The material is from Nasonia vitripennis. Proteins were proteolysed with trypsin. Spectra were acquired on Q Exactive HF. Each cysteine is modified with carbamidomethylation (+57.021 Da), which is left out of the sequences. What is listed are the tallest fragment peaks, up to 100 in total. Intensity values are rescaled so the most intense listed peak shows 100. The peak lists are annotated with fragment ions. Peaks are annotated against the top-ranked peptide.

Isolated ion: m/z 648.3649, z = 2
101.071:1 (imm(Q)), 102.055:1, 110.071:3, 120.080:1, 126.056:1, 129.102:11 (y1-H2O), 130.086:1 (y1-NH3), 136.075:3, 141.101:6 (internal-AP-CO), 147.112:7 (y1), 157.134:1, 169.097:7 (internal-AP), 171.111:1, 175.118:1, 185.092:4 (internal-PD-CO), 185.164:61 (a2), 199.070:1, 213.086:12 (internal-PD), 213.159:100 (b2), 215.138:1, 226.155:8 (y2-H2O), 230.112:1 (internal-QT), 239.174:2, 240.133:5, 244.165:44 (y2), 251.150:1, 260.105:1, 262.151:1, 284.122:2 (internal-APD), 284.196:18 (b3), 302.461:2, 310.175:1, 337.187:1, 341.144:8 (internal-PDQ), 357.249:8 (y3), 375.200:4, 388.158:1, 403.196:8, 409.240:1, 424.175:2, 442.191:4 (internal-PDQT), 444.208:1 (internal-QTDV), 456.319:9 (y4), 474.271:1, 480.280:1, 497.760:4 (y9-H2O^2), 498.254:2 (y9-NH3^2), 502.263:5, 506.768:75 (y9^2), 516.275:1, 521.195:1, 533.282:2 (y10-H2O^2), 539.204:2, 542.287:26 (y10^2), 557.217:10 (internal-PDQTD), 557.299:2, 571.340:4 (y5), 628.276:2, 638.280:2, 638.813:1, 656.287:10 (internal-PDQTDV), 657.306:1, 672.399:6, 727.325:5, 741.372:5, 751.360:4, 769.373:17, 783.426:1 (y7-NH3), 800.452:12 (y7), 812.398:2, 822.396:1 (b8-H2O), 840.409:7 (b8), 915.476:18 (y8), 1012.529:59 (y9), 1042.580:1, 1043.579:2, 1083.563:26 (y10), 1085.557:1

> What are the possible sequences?
1. VLAPDQTDVLPK (99%)